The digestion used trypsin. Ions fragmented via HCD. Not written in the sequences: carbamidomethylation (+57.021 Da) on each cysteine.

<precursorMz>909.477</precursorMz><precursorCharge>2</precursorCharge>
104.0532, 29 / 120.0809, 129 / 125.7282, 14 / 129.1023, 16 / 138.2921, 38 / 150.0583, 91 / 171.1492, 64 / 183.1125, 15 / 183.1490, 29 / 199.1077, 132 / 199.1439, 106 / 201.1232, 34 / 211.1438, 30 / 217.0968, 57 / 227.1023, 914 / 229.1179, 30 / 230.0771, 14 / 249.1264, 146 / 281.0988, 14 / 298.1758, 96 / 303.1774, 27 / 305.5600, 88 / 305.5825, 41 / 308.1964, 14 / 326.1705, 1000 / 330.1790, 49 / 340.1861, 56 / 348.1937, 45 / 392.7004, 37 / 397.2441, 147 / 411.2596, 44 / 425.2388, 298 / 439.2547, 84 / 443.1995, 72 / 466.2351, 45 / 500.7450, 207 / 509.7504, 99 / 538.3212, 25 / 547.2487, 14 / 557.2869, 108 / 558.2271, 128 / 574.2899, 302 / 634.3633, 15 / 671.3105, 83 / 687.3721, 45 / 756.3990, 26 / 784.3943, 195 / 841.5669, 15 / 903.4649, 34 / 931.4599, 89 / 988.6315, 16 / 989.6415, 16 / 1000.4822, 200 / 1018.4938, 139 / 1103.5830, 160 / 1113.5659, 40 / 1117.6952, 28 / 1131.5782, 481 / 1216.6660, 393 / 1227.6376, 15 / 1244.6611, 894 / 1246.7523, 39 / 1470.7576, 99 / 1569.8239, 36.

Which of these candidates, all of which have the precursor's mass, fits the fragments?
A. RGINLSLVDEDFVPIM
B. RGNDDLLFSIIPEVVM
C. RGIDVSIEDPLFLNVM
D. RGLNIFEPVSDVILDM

B, namely RGNDDLLFSIIPEVVM. Matched b and y ions stand at 1 for A, 17 for B, 3 for C and 3 for D.

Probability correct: 99%
Ions assigned:
| m/z | ion |
|---|---|
| 104.0532 | imm(M) |
| 120.0809 | imm(F) |
| 150.0583 | y1 |
| 171.1492 | internal VV-CO |
| 183.1125 | internal SI-H2O |
| 183.1490 | internal IP-CO |
| 199.1077 | internal PE-CO |
| 199.1439 | internal VV |
| 201.1232 | internal SI |
| 211.1438 | internal IP |
| 227.1023 | internal PE |
| 229.1179 | internal DL |
| 230.0771 | internal ND |
| 249.1264 | y2 |
| 326.1705 | internal PEV |
| 330.1790 | y3-H2O |
| 340.1861 | internal IPE |
| 348.1937 | y3 |
| 411.2596 | internal SIIP |
| 425.2388 | internal PEVV |
| 439.2547 | internal IPEV |
| 443.1995 | b4 |
| 466.2351 | b8++ |
| 500.7450 | b9-H2O++ |
| 509.7504 | b9++ |
| 557.2869 | b10-H2O++ |
| 558.2271 | b5 |
| 574.2899 | y5 |
| 671.3105 | b6 |
| 687.3721 | y6 |
| 756.3990 | a7 |
| 784.3943 | b7 |
| 903.4649 | a8 |
| 931.4599 | b8 |
| 1000.4822 | b9-H2O |
| 1018.4938 | b9 |
| 1103.5830 | a10 |
| 1113.5659 | b10-H2O |
| 1131.5782 | b10 |
| 1216.6660 | a11 |
| 1227.6376 | b11-NH3 |
| 1244.6611 | b11 |
| 1470.7576 | b13 |
| 1569.8239 | b14 |